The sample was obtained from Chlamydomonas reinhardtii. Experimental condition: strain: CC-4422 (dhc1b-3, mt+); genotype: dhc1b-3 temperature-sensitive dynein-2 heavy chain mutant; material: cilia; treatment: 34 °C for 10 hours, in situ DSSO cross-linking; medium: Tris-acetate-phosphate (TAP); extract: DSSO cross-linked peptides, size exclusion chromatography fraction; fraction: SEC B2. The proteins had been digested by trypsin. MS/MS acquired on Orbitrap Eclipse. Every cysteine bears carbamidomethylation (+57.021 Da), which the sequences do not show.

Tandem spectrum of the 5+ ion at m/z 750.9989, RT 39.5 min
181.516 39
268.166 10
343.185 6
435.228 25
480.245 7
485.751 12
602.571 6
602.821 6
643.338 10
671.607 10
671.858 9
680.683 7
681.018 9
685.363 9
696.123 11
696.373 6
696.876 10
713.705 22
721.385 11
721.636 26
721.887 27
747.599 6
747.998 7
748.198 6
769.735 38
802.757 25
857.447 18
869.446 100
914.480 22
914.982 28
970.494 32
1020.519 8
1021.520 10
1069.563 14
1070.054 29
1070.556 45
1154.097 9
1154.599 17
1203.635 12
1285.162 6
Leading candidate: HGVTLHLM[Oxidation]LEADRQPIPDVPAVYLVTPSPANVER, 0.90
Mods: oxidation on M8 | Molecular formula: C167H268N46O50S | Calculated monoisotopic mass: 3749.9563 Da | Intensity explained: 70% | Source protein: Uncharacterized protein (CHLRE_12g521350v5, A8J5W3) | Observed mass: 3749.958 Da | Residues the ladder does not order: H1-I16, P17-D18, P20-A21, P27-S28, P29-R34
Ions assigned: 268.166 internal VPA, 343.185 y6 2+, 435.228 y8 2+, 480.245 internal PDVPA, 485.751 y9 2+, 680.683 b18 3+, 681.018 b18 3+ isotope, 685.363 y6, 713.705 b19 3+, 747.599 precursor-NH3 5+, 769.735 b21 3+, 802.757 b22 3+, 869.446 y8, 914.480 b16 2+, 914.982 b16 2+ isotope, 970.494 y9, 1020.519 b18 2+, 1069.563 y10, 1070.054 b19 2+, 1070.556 b19 2+ isotope, 1154.097 b21 2+, 1154.599 b21 2+ isotope, 1203.635 b22 2+, 1285.162 b23 2+